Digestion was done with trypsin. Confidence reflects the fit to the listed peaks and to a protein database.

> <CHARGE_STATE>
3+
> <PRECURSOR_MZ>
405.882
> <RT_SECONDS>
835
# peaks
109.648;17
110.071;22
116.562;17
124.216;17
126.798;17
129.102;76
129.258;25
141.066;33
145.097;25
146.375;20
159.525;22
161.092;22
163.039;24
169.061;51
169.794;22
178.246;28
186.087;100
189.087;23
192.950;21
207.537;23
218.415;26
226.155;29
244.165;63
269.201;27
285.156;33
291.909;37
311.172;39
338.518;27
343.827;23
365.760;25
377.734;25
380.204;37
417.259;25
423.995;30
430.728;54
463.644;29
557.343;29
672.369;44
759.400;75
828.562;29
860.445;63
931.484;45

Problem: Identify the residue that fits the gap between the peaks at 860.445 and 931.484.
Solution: The gap equals 71.039 and corresponds to alanine (A), which has a residue mass of 71.037.

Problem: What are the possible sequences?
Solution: ANVATSDQGKPK
Confidence: very strong, 99%
Close rivals: n/a

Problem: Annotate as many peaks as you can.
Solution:
129.10  y1-H2O
161.09  TS-CO internal
169.06  b2-NH3
186.09  b2
189.09  TS internal
226.16  y2-H2O
244.17  y2
285.16  b3
380.20  y7 2+
430.73  y8 2+
557.34  y5
672.37  y6
759.40  y7
860.45  y8
931.48  y9

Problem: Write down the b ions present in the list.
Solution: b2 and b3.

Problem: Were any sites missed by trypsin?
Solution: No, none.

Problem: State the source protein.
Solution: SpsA protein (O33742), residues 248 to 259; it is shared, with other genes numbering 3.

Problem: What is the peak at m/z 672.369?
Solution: m/z 672.369 is identified as y6, representing the last 6 residues (DQGKPK), charge 1+.